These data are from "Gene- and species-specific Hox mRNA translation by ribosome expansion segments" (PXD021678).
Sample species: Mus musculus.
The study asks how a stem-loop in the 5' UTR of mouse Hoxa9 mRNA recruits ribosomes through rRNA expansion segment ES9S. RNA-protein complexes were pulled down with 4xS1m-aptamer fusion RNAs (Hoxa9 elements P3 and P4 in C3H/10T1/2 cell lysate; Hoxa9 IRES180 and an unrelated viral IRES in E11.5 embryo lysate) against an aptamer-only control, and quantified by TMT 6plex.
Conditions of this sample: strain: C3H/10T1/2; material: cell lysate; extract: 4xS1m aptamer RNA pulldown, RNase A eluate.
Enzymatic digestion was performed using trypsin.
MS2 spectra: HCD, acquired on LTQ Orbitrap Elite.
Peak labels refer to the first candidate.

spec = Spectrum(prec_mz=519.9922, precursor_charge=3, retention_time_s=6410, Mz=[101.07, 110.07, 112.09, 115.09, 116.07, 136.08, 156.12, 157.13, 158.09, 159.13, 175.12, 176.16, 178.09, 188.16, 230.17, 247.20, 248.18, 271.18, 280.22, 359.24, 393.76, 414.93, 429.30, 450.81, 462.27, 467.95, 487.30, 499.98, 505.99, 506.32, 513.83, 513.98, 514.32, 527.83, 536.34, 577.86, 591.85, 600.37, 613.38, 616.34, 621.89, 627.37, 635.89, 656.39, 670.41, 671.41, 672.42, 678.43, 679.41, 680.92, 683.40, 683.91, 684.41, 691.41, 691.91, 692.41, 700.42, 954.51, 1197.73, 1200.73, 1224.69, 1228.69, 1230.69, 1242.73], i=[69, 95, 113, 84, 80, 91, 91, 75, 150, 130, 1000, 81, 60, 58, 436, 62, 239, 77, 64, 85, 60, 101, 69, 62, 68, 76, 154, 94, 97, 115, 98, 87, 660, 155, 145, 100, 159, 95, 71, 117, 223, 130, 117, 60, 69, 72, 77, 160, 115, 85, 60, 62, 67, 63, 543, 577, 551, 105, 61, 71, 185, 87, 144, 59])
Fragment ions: y1 +R = 175.12 | y3 +AI = 359.24 | y4 +Q = 487.30 | y5 +E = 616.34 | b3^2 +(+229.16)-K(+229.16)AQ = 393.76 | b5^2 +RE = 536.34 | b6^2 +Q = 600.37 | b7^2 +A = 635.89 | y1-NH3 = 158.09 | y2-NH3 = 271.18 | y8-NH3 = 954.51 | b5-NH3^2 = 527.83 | b6-NH3^2 = 591.85 | b7-NH3^2 = 627.37 | b8-NH3^2 = 683.91 | precursor-H2O^3 = 513.98 | precursor-NH3^3 = 514.32 | Q immonium = 101.07 | R-NH3 immonium = 112.09 | intact tag = 230.17 | b8-NH3^2 isotope = 684.41
Assignment: (+229.16)-K(+229.16)AQREQAIR
Estimated probability: 99%
Competing matches: n/a
Elemental formula: C61[13C]8H122N20[15N]2O18
Calculated monoisotopic mass: 1556.9517 Da
Precursor error: +2.0 ppm
Backbone bonds with an ion: 6 of 8
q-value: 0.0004
Protein match: Large ribosomal subunit protein eL24 (Rpl24, Q8BP67)
Location: 102-110